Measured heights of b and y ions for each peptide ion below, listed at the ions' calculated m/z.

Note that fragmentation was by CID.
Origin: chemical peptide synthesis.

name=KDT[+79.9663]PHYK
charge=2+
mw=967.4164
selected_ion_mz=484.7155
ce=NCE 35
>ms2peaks
147.113:0.070 [y(1)]
244.129:0.340 [b(2)]
310.176:0.310 [y(2)]
330.131:0.040 [b(5)++]
363.155:0.030 [y(5)++]
411.663:0.100 [b(6)++]
425.143:0.470 [b(3)]
447.235:0.070 [y(3)]
544.288:1.000 [y(4)]
659.255:0.100 [b(5)]
725.302:0.170 [y(5)]
822.318:0.120 [b(6)]
840.329:0.250 [y(6)]

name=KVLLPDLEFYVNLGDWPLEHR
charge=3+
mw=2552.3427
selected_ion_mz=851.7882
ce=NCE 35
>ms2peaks
312.178:0.060 [y(2)]
326.182:0.040 [y(5)++]
341.255:0.020 [b(3)]
419.222:0.120 [y(6)++]
441.220:0.030 [y(3)]
454.339:0.150 [b(4)]
476.735:0.020 [y(7)++]
505.246:0.040 [y(8)++]
554.305:0.030 [y(4)]
561.788:0.040 [y(9)++]
609.842:0.010 [b(10)++]
618.810:0.050 [y(10)++]
651.357:0.380 [y(5)]
659.376:0.040 [b(11)++]
666.419:0.030 [b(6)]
668.344:0.040 [y(11)++]
716.398:0.180 [b(12)++]
749.875:0.020 [y(12)++]
772.940:0.040 [b(13)++]
779.503:0.030 [b(7)]
801.451:0.020 [b(14)++]
823.410:0.080 [y(13)++]
837.437:0.230 [y(6)]
887.931:0.020 [y(14)++]
908.545:0.050 [b(8)]
944.473:0.080 [y(15)++]
952.004:0.020 [b(16)++]
952.464:0.110 [y(7)]
1000.530:0.010 [b(17)++]
1001.987:0.030 [y(16)++]
1009.485:0.320 [y(8)]
1050.513:1.000 [y(17)++]
1055.614:0.070 [b(9)]
1057.072:0.040 [b(18)++]
1107.055:0.190 [y(18)++]
1121.593:0.020 [b(19)++]
1122.569:0.060 [y(9)]
1163.597:0.520 [y(19)++]
1190.123:0.020 [b(20)++]
1213.131:0.300 [y(20)++]
1218.677:0.070 [b(10)]
1236.612:0.120 [y(10)]
1317.745:0.070 [b(11)]
1335.680:0.030 [y(11)]
1431.788:0.030 [b(12)]
1544.872:0.020 [b(13)]
1716.921:0.050 [b(15)]

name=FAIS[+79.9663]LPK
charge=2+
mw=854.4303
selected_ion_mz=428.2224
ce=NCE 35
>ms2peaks
147.113:0.150 [y(1)]
219.113:0.860 [b(2)]
244.166:0.230 [y(2)]
262.628:0.080 [y(4)++]
319.170:0.080 [y(5)++]
332.197:0.100 [b(3)]
354.688:0.070 [y(6)++]
357.250:0.190 [y(3)]
499.195:0.060 [b(4)]
524.248:0.320 [y(4)]
612.279:0.070 [b(5)]
637.332:1.000 [y(5)]
708.369:0.480 [y(6)]
709.332:0.250 [b(6)]

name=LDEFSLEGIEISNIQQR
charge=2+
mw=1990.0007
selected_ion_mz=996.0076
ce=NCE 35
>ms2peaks
303.178:0.030 [y(2)]
358.161:0.010 [b(3)]
431.236:0.260 [y(3)]
505.229:0.050 [b(4)]
544.320:0.120 [y(4)]
579.317:0.010 [y(10)++]
592.261:0.030 [b(5)]
658.363:0.360 [y(5)]
705.345:0.060 [b(6)]
745.395:1.000 [y(6)]
817.431:0.060 [y(14)++]
834.388:0.160 [b(7)]
858.479:0.480 [y(7)]
881.952:0.050 [y(15)++]
891.409:0.120 [b(8)]
939.466:0.020 [y(16)++]
987.522:0.810 [y(8)]
1004.494:0.070 [b(9)]
1100.606:0.120 [y(9)]
1133.536:0.300 [b(10)]
1157.627:0.640 [y(10)]
1246.620:0.330 [b(11)]
1286.670:0.320 [y(11)]
1333.652:0.100 [b(12)]
1399.754:0.100 [y(12)]
1447.695:0.050 [b(13)]
1486.786:0.080 [y(13)]
1560.779:0.230 [b(14)]
1688.838:0.080 [b(15)]
1816.896:0.050 [b(16)]

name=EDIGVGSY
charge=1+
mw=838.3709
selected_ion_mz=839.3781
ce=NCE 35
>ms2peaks
245.077:0.010 [b(2)]
269.113:0.030 [y(2)]
326.135:0.050 [y(3)]
358.161:0.010 [b(3)]
415.182:0.070 [b(4)]
425.203:0.120 [y(4)]
482.225:0.400 [y(5)]
514.251:1.000 [b(5)]
571.272:0.310 [b(6)]
595.309:0.510 [y(6)]
658.304:0.870 [b(7)]
710.336:0.010 [y(7)]

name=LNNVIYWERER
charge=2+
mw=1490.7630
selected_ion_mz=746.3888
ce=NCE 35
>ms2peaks
228.134:0.250 [b(2)]
304.162:0.327 [y(2)]
342.177:0.442 [b(3)]
441.246:0.481 [b(4)]
460.263:0.865 [y(3)]
469.728:0.135 [y(6)++]
526.270:0.289 [y(7)++]
554.330:0.192 [b(5)]
575.804:0.365 [y(8)++]
589.305:0.154 [y(4)]
632.825:0.442 [y(9)++]
659.333:0.038 [b(10)++]
689.847:0.365 [y(10)++]
717.393:0.115 [b(6)]
775.385:0.308 [y(5)]
903.472:0.096 [b(7)]
938.448:0.539 [y(6)]
1032.515:0.173 [b(8)]
1051.532:0.327 [y(7)]
1150.600:0.058 [y(8)]
1188.616:0.192 [b(9)]
1264.643:0.038 [y(9)]
1317.659:1.000 [b(10)]

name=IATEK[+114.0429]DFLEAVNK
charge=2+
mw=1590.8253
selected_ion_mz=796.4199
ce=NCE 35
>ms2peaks
261.156:0.140 [y(2)]
286.176:0.020 [b(3)]
360.224:0.110 [y(3)]
415.219:0.030 [b(4)]
431.261:0.310 [y(4)]
468.245:0.010 [y(8)++]
560.304:0.300 [y(5)]
581.293:0.010 [b(9)++]
589.314:0.160 [y(9)++]
616.812:0.020 [b(10)++]
653.836:0.090 [y(10)++]
657.357:0.190 [b(5)]
666.346:0.020 [b(11)++]
673.388:0.200 [y(6)]
704.359:1.000 [y(11)++]
723.367:0.020 [b(12)++]
739.878:0.360 [y(12)++]
772.384:0.150 [b(6)]
820.456:0.220 [y(7)]
919.452:0.110 [b(7)]
935.483:0.400 [y(8)]
1032.536:0.190 [b(8)]
1161.579:0.230 [b(9)]
1177.621:0.220 [y(9)]
1232.616:0.120 [b(10)]
1306.664:0.070 [y(10)]
1331.684:0.300 [b(11)]
1407.711:0.050 [y(11)]
1445.727:0.050 [b(12)]

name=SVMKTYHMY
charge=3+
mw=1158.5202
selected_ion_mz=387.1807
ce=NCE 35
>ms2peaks
182.081:0.040 [y(1)]
187.108:0.090 [b(2)]
421.697:0.010 [y(6)++]
424.210:0.020 [b(7)++]
487.217:1.000 [y(7)++]
489.730:0.020 [b(8)++]
536.751:0.040 [y(8)++]
714.292:0.010 [y(5)]

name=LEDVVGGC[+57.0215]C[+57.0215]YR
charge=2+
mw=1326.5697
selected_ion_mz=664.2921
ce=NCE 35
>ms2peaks
243.134:0.050 [b(2)]
338.182:0.020 [y(2)]
358.161:0.160 [b(3)]
436.181:0.020 [y(7)++]
457.229:0.170 [b(4)]
498.213:0.040 [y(3)]
543.229:0.030 [y(9)++]
556.298:0.220 [b(5)]
607.750:0.020 [y(10)++]
613.319:0.060 [b(6)]
658.244:0.040 [y(4)]
715.265:0.220 [y(5)]
772.286:1.000 [y(6)]
830.371:0.020 [b(8)]
871.355:0.480 [y(7)]
970.423:0.050 [y(8)]
1085.450:0.140 [y(9)]
1153.465:0.030 [b(10)]

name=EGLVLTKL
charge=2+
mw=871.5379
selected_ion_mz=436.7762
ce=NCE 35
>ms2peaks
132.102:0.060 [y(1)]
187.071:0.020 [b(2)]
260.197:0.260 [y(2)]
287.202:0.010 [y(5)++]
300.155:0.050 [b(3)]
343.744:0.080 [y(6)++]
361.245:0.630 [y(3)]
371.229:0.080 [b(7)++]
399.224:0.060 [b(4)]
474.329:1.000 [y(4)]
512.308:0.030 [b(5)]
573.397:0.150 [y(5)]
613.356:0.030 [b(6)]
686.481:0.010 [y(6)]
741.451:0.100 [b(7)]

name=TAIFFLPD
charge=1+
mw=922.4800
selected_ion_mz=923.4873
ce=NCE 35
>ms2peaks
344.182:0.020 [y(3)]
491.250:0.030 [y(4)]
580.313:0.160 [b(5)]
638.318:0.020 [y(5)]
693.397:1.000 [b(6)]
751.403:0.010 [y(6)]
790.450:0.020 [b(7)]

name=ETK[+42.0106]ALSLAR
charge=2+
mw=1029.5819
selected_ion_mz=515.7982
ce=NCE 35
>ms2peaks
175.119:0.080 [y(1)]
231.098:0.080 [b(2)]
246.156:0.210 [y(2)]
315.700:0.020 [y(6)++]
359.240:0.190 [y(3)]
393.224:0.040 [b(7)++]
400.753:0.290 [y(7)++]
401.203:0.080 [b(3)]
428.742:0.030 [b(8)++]
446.272:1.000 [y(4)]
451.277:0.060 [y(8)++]
472.240:0.130 [b(4)]
559.356:0.440 [y(5)]
585.324:0.060 [b(5)]
630.393:0.310 [y(6)]
672.356:0.050 [b(6)]
785.440:0.030 [b(7)]
800.499:0.250 [y(7)]
856.477:0.030 [b(8)]
901.547:0.080 [y(8)]